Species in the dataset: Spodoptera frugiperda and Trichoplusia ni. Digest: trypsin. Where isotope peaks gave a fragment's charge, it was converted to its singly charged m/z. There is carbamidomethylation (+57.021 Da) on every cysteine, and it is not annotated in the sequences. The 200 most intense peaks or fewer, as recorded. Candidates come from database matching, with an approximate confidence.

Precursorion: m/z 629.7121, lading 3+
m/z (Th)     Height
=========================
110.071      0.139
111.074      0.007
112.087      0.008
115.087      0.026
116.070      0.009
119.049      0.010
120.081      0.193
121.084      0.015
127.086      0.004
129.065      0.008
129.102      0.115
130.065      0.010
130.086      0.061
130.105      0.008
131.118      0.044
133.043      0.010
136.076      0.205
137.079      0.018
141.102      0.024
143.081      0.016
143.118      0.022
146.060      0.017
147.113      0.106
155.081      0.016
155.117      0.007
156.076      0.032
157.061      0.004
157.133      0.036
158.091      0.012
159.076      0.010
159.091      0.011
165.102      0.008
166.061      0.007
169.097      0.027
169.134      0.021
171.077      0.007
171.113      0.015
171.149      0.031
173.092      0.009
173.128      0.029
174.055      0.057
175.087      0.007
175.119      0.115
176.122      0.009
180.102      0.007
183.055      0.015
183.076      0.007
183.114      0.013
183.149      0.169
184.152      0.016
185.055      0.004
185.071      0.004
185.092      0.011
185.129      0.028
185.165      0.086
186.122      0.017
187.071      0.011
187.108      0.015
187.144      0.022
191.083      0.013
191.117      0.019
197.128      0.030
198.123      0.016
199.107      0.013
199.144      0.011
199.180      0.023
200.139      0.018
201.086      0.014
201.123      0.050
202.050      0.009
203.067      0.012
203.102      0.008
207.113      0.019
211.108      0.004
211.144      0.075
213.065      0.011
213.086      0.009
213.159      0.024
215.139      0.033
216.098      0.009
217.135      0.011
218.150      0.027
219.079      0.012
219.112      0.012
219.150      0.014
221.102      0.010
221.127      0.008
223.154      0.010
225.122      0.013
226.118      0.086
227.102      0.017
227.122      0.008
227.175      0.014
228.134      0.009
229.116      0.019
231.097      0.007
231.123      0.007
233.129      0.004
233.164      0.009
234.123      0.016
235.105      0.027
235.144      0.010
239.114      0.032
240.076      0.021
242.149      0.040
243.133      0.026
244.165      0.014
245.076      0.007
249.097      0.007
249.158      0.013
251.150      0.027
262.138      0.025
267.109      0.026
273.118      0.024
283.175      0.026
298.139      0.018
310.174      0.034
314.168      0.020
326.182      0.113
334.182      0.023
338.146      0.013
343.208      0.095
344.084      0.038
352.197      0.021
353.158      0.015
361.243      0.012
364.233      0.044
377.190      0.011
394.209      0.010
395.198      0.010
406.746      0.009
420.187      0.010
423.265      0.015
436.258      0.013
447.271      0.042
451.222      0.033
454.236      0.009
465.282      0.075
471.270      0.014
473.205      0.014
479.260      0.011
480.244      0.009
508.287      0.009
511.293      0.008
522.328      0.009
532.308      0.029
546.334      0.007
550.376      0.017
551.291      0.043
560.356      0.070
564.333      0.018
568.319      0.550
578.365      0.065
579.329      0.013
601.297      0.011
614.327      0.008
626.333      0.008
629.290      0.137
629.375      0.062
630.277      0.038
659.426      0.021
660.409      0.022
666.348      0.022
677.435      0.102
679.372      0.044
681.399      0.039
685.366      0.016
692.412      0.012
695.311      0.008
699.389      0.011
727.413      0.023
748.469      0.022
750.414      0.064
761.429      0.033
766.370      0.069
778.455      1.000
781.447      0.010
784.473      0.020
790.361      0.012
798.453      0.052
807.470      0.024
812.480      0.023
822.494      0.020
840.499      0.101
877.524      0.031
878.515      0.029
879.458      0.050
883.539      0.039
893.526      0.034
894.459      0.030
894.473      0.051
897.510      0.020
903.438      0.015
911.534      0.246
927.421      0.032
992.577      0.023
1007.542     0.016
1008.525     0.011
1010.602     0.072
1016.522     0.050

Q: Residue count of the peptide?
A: Residue count: 17.

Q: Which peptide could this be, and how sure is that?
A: ILHTIVYAVVPLPQPAR - high, 99%

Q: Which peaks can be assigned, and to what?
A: 175.12 is y1, 343.21 is y3, 471.27 is y4, 568.32 is y5, 681.40 is y6, 778.46 is y7, 877.52 is y8, 227.18 is b2, 364.23 is b3, 465.28 is b4, 578.37 is b5, 677.44 is b6, 840.50 is b7, 911.53 is b8, 1010.60 is b9, 660.41 is b12++, 158.09 is y1-NH3, 326.18 is y3-NH3, 454.24 is y4-NH3, 551.29 is y5-NH3, 761.43 is y7-NH3, 878.52 is y16-H2O++, 447.27 is b4-H2O, 560.36 is b5-H2O, 659.43 is b6-H2O, 822.49 is b7-H2O, 893.53 is b8-H2O, 546.33 is b10-H2O++, 812.48 is b15-H2O++, 199.18 is a2, 883.54 is a8, 141.10 is internal PA-CO, 143.12 is internal AV-CO, 169.10 is internal PA, 169.13 is internal VP-CO, 171.11 is internal AV, 171.15 is internal VV-CO, 183.15 is internal PL-CO, 185.17 is internal IV-CO, 187.14 is internal TI-CO, 197.13 is internal VP, 198.12 is internal PQ-CO, 199.14 is internal VV, 207.11 is internal YA-CO, 211.14 is internal PL, 213.16 is internal IV, 215.14 is internal TI, 221.10 is internal HT-H2O, 223.15 is internal LH-CO, 226.12 is internal PQ, 235.11 is internal YA, 239.11 is internal HT, 251.15 is internal LH, 352.20 is internal LHT, 394.21 is internal PQPA, 436.26 is internal PLPQ, 110.07 is immonium H, 112.09 is immonium R-NH3, 136.08 is immonium Y, 111.07 is immonium H M+1, 137.08 is immonium Y M+1, 176.12 is y1 M+1, 184.15 is internal PL-CO M+1, 227.12 is internal PQ M+1